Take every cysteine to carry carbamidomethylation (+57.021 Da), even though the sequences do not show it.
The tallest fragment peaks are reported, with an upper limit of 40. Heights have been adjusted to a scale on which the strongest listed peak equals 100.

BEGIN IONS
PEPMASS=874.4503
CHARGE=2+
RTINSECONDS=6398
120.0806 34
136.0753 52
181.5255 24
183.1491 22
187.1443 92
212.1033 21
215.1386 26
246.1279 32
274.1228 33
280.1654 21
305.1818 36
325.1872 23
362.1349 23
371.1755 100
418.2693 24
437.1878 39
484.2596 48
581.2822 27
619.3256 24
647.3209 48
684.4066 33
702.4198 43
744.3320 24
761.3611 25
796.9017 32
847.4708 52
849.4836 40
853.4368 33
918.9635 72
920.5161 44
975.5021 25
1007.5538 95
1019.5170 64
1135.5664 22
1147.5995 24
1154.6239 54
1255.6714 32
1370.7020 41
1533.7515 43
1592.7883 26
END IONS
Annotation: F immonium (120.0806), Y immonium (136.0753), a(2) (187.1443), b(2) (215.1386), y(3) (305.1818), y(4) (418.2693), y(12)-H2O²⁺ (619.3256), y(7)-H2O (684.4066), y(7) (702.4198), y(8) (849.4836), y(9) (920.5161), y(10) (1007.5538), y(11) (1154.6239), y(12) (1255.6714), y(13) (1370.7020), y(14) (1533.7515)
Best candidate: TIYDTFSAFGNIISAK
P(correct): 99%
Monoisotopic mass: 1746.8829 Da
Mass error: +1.8 ppm
Explained intensity: 45%
Backbone bonds with an ion: 10 of 15
Taxon: Toxoplasma gondii
Observed mass: 1746.886 Da

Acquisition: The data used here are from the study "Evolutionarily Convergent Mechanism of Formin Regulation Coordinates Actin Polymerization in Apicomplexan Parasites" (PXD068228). The specimen is from Toxoplasma gondii ME49. Conditions of this sample: strain: ME49; extract: in-gel tryptic digest. The peptides result from digestion with trypsin. Instrument = Orbitrap Eclipse.